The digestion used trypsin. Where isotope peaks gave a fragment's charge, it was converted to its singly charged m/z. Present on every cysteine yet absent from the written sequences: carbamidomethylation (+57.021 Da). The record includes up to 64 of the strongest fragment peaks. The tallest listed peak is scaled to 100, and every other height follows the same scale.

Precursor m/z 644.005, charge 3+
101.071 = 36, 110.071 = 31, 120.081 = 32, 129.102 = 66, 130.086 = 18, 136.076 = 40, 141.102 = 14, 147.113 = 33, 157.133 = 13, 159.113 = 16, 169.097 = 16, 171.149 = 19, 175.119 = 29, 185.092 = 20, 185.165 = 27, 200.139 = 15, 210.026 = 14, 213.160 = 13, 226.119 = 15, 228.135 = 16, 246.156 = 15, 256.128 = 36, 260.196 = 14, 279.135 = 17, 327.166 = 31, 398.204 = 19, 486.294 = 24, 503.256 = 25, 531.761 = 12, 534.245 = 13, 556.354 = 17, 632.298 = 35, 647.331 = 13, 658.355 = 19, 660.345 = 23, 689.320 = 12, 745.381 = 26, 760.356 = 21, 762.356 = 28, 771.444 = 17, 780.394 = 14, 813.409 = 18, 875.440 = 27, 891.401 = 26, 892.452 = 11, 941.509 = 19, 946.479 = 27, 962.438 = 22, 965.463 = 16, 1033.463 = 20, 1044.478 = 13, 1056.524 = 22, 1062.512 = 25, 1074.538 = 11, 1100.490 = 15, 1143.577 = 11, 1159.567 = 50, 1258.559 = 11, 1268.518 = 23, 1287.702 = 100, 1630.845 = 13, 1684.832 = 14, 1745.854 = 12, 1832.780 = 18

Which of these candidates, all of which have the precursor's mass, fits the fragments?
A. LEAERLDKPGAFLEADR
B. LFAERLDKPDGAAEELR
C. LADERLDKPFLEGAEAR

Result: C, LADERLDKPFLEGAEAR. Matches (b and y ions) = 1 for A, 2 for B and 10 for C.

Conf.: high
Peak labels: 120.08 = imm(F) | 157.13 = a2 | 175.12 = y1 | 246.16 = y2 | 398.20 = b7-18^2 | 503.26 = y5 | 632.30 = y6 | 745.38 = y7 | 813.41 = b7 | 892.45 = y8 | 941.51 = b8 | 1630.85 = y14 | 1684.83 = b15